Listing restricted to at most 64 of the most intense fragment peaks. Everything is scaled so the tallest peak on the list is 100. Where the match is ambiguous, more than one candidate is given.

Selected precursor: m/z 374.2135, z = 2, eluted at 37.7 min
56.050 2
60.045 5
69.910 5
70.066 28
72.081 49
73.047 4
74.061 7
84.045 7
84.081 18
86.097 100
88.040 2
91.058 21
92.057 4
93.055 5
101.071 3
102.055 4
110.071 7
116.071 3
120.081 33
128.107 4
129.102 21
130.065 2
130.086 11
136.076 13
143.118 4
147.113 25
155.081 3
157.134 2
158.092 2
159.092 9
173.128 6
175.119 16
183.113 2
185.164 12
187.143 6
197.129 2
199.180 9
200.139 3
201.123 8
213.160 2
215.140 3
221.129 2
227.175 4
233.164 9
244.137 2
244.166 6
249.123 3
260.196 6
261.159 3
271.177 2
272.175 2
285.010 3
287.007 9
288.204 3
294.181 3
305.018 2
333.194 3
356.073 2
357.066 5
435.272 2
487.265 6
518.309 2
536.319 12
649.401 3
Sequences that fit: {"KVC(+57.02)VGGK": 0.35}
Observed mass: 746.412 Da
Peak identities: {"72.081": "imm(V)", "84.081": "imm(K-NH3)", "129.102": "y1-H2O", "130.086": "y1-NH3", "147.113": "y1", "244.137": "b4^2+", "261.159": "y3", "487.265": "b4"}

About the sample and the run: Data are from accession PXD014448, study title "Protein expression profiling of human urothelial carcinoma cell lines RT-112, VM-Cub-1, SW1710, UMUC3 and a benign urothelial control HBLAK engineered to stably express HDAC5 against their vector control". Species sampled: Homo sapiens. Recorded for this sample: strain: UM-UC-3; material: cultured cells; genotype: empty vector control; health: urothelial carcinoma; medium: DMEM GlutaMAX with 10% fetal calf serum. The proteins were cleaved with trypsin. These are HCD spectra acquired on Q Exactive.